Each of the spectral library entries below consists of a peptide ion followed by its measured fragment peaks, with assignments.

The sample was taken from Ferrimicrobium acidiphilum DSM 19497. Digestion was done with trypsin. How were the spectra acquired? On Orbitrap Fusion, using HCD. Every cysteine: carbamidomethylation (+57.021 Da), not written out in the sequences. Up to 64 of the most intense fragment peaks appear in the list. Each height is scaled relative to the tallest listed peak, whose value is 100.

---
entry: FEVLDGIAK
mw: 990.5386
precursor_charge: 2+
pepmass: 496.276
peaks:
  102.0548: 4  # imm. E
  120.0806: 89  # imm. F
  129.1020: 3  # y1-H2O
  130.0857: 2  # y1-NH3
  147.1125: 5  # y1
  183.1137: 1
  185.1644: 3  # int. VL-CO
  186.0911: 9
  200.1395: 4  # y2-H2O
  201.1234: 2  # y2-NH3
  213.1598: 3  # int. VL
  218.1498: 17  # y2
  229.1166: 2  # int. EV
  231.1139: 2
  249.1234: 84  # a2
  258.1462: 2
  277.1183: 69  # b2
  286.1399: 11  # int. LDG
  328.1848: 2  # int. VLD
  331.2345: 3  # y3
  353.2177: 3
  357.1767: 5  # int. DGIA
  371.2299: 4  # y4-NH3
  376.1873: 6  # b3
  385.2089: 12  # int. VLDG
  388.2556: 21  # y4
  399.2240: 5  # int. LDGI
  406.2973: 1
  411.2225: 1
  435.2695: 1
  439.2310: 1
  442.2673: 1
  456.2452: 2
  470.2957: 8
  486.2581: 1  # y5-NH3
  487.2727: 1  # prec-H2O(2+)
  498.2942: 5
  503.2825: 25  # y5
  506.3141: 2
  514.2522: 2
  541.3338: 2
  569.3323: 1
  577.3441: 2
  598.3564: 1  # y6-H2O
  599.3368: 2  # y6-NH3
  616.3667: 49  # y6
  627.3417: 2
  697.4263: 2  # y7-H2O
  715.4344: 100  # y7
  749.3979: 2
  826.4653: 10  # y8-H2O
  844.4769: 29  # y8
  857.4449: 1
Reliability: 99%

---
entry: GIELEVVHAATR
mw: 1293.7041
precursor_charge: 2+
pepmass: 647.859
peaks:
  120.0799: 3
  143.1169: 30  # a2
  169.7167: 3
  171.1119: 32  # b2
  173.3837: 11
  173.4032: 15
  175.1182: 7  # y1
  212.7984: 3
  215.1387: 5  # int. IE-CO
  243.1324: 9  # int. IE
  255.2047: 3
  300.1541: 46  # b3
  347.2036: 10  # y3
  372.1740: 6  # int. ELE
  377.2193: 6  # y7(2+)
  413.2377: 14  # b4
  416.7267: 4
  418.2396: 28  # y4
  429.1964: 9
  441.7420: 11  # y8(2+)
  471.2436: 4  # int. ELEV
  498.2850: 38  # y9(2+)
  514.2883: 8  # a5
  528.2644: 5
  542.2827: 17  # b5
  553.8025: 23  # y10-H2O(2+)
  555.2993: 74  # y5
  562.8069: 59  # y10(2+)
  598.8317: 4
  623.3271: 3
  627.3439: 4
  630.3348: 5
  638.8535: 14  # prec-H2O(2+)
  641.3517: 20  # b6
  654.3677: 89  # y6
  733.3635: 4
  740.4189: 11  # b7
  753.4360: 76  # y7
  877.4720: 13  # b8
  882.4798: 100  # y8
  948.5005: 9
  995.5624: 51  # y9
  1107.5806: 5  # y10-NH3
  1124.6082: 33  # y10
  1208.6360: 4
Reliability: 99%

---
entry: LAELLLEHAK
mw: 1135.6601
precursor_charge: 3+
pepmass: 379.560
peaks:
  110.0710: 9  # imm. H
  147.6327: 7
  157.1331: 31  # a2
  173.0920: 39  # int. AE-CO
  173.3886: 100
  173.4076: 34
  185.1284: 22  # b2
  197.1285: 17
  199.1803: 20
  201.0868: 45  # int. AE
  209.1027: 15  # int. HA
  215.1391: 32  # int. EL-CO
  218.1504: 12  # y2
  243.1327: 10  # int. EL
  290.2939: 10
  314.1713: 30  # b3
  355.2091: 32  # y3
  399.2600: 12  # a4
  412.2556: 12  # y7(2+)
  427.2583: 12  # b4
  466.2458: 14  # y4-H2O
  484.2531: 52  # y4
  564.3102: 12
  597.3370: 90  # y5
  651.6411: 11
  710.4210: 86  # y6
  823.5047: 38  # y7
  1018.6122: 12
Reliability: 99%

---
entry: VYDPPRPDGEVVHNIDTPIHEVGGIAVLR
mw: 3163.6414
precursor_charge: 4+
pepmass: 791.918
peaks:
  173.3840: 13
  173.4033: 16
  235.1445: 8  # a2
  263.1396: 4  # b2
  378.1669: 5  # b3
  458.3106: 6  # y4
  525.8085: 26  # y10(2+)
  599.8012: 4
  614.3404: 20  # y17(3+)
  628.4158: 10  # y6
  630.8762: 5  # y12(2+)
  647.6998: 4
  668.6715: 7
  669.0087: 10
  680.3869: 5  # y19(3+)
  681.4013: 31  # y13(2+)
  685.4378: 47  # y7
  693.3762: 5
  693.6300: 8
  697.6315: 62  # y26(4+)
  697.8815: 100  # y26(4+) iso1
  698.1320: 63  # y26(4+) iso2
  713.8600: 8
  731.3615: 11  # b13(2+)
  738.9157: 7  # y14(2+)
  742.3989: 11
  751.3780: 20  # b20(3+)
  780.9210: 6
  781.1658: 4
  781.4076: 7
  784.5060: 34  # y8
  787.4206: 9  # prec-H2O(4+)
  787.6683: 16  # prec-NH3(4+)
  787.9174: 22  # prec-NH3(4+) iso1
  788.3962: 19
  794.3897: 44  # b21(3+)
  795.4263: 12
  795.9557: 11
  827.4146: 27  # b22(3+)
  844.9288: 7  # b15(2+)
  846.4200: 9  # b23(3+)
  852.4788: 26  # y16(2+)
  869.4517: 11
  876.4229: 8
  902.4394: 23  # b16(2+)
  913.5477: 35  # y9
  921.0090: 15  # y17(2+)
  927.1438: 6
  929.8358: 22  # y26(3+)
  932.9602: 4
  940.4581: 4  # b8
  943.9578: 6  # b17-H2O(2+)
  952.9667: 12  # b17(2+)
  960.1556: 5
  968.1810: 16  # y27(3+)
  996.9927: 5
  1022.5328: 5  # y28(3+)
  1032.5161: 5
  1044.0381: 5
  1050.6095: 10  # y10
  1058.0328: 36  # b19(2+)
  1126.5262: 8  # b10
  1225.5856: 11  # b11
  1324.6577: 19  # b12
Reliability: 99%